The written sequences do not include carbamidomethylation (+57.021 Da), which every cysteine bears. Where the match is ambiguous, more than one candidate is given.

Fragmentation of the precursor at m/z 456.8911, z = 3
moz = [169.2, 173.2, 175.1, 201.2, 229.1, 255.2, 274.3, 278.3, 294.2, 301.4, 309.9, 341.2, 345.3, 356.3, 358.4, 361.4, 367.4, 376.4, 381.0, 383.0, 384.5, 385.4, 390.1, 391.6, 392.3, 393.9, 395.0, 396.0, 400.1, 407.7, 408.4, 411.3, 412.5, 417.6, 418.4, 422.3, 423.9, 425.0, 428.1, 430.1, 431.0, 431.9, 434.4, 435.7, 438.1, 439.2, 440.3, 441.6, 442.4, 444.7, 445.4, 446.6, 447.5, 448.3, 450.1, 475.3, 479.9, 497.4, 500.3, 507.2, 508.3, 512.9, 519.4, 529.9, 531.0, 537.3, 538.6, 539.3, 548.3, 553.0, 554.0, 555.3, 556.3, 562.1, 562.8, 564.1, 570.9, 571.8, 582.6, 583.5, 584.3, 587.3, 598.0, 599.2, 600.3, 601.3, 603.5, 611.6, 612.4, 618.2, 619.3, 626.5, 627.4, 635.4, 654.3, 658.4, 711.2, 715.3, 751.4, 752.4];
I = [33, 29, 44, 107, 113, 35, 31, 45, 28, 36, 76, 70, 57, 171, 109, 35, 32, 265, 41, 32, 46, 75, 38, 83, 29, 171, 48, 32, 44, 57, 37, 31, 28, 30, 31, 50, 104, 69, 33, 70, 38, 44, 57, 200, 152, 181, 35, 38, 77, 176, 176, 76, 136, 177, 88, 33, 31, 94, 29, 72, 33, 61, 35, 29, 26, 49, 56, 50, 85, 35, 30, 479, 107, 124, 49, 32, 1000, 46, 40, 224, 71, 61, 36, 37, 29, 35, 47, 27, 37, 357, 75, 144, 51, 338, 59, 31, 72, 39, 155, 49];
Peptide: VEM[+15.9949]NQPVVDGHK
Certainty: very high, 99%
Not ruled out: n/a
Modifications: oxidation on M3
Elemental formula: C57H93N17O20S
Monoisotopic mass: 1367.6503 Da
Mass error: +0.8 ppm
Share of listed intensity explained: 44%
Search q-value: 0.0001
Order taken from the database: N4-Q5, V8-D9, G10-K12
Labelled peaks: 201.2 [a2+], 229.1 [b2+], 341.2 [y3+], 358.4 [b6++], 376.4 [y7++], 423.9 [y11+++], 438.1 [y4-H2O+], 448.3 [b8-H2O++], 497.4 [y9++], 555.3 [y5+], 556.3 [y5+ M+1], 570.9 [y10++], 618.2 [b5+], 619.3 [b5+ M+1], 635.4 [y11++], 654.3 [y6+], 715.3 [b6+], 751.4 [y7+], 752.4 [y7+ M+1]

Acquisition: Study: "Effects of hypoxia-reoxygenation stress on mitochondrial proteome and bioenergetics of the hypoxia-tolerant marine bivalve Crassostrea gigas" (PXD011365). Organism: Magallana gigas. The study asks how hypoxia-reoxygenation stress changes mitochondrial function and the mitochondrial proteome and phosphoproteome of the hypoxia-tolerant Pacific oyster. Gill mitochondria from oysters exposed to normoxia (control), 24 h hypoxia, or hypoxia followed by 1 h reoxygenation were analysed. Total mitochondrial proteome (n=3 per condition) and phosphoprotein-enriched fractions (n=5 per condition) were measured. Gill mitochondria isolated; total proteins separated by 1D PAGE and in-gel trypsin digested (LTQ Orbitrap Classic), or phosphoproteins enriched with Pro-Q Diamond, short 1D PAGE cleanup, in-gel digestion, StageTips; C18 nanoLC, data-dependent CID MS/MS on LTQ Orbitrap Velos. Recorded for this sample: material: gill mitochondria; extract: phosphoprotein-enriched mitochondrial proteins. Proteins were cut into peptides with trypsin. The fragment scans are low resolution (about ±0.5 m/z).